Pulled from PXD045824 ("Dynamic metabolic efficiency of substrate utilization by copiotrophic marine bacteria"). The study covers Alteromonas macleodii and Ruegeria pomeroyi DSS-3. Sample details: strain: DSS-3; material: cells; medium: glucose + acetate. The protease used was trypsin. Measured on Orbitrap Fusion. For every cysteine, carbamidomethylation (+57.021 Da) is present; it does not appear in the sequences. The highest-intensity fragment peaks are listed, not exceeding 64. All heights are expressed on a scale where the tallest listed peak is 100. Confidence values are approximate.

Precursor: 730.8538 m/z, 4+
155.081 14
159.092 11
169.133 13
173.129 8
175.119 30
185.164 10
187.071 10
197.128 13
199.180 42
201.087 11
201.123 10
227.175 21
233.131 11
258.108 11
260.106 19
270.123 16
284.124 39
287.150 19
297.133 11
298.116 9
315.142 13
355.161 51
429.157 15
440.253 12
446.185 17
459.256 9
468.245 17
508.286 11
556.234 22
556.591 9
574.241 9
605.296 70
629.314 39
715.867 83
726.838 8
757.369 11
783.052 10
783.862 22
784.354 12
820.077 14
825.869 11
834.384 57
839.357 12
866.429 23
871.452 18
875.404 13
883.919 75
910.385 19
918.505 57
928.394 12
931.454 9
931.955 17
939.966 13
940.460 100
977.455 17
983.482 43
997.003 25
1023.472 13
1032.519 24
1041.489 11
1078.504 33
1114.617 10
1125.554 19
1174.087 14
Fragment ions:
mz,ion
175.12,y1 +R
605.30,y10++
726.84,y12++ +QD
783.86,y13++ +N
834.38,y14++ +T
556.59,y14+++
883.92,y15++ +V
940.46,y16++ +I
997.00,y17++ +I
1032.52,y18++ +A
1125.55,y20++ +GE
1174.09,y21++ +P
783.05,y21+++
931.45,y24+++ +WMQ
315.14,b2 +QW
446.19,b3 +M
574.24,b4 +Q
928.39,b8
1041.49,b9 +I
825.87,y14-NH3++
875.40,y15-NH3++
931.96,y16-NH3++
297.13,b2-H2O
298.12,b2-NH3
429.16,b3-NH3
556.23,b4-H2O
839.36,b7-H2O
910.39,b8-H2O
1023.47,b9-H2O
287.15,a2
155.08,internal PG
173.13,internal VT-CO
187.07,internal GE
199.18,internal II-CO
201.09,internal EA
201.12,internal VT
227.18,internal II
258.11,internal GEA
260.11,internal MQ
284.12,internal PGE
355.16,internal PGEA
468.25,internal PGEAI
159.09,W immonium
Leading candidate: QWMQPGEAIIVTNQDHEANSGPWRR (near certain)
Calculated mass: 2919.3835 Da | Mass error: +0.9 ppm | Protein: Aminotransferase, class V (SPO1916, Q5LS54) | Protein positions: 104-128 | Observed mass: 2919.386 Da | Order not shown by the fragments: G6-E7, Q14-D15, H16-R24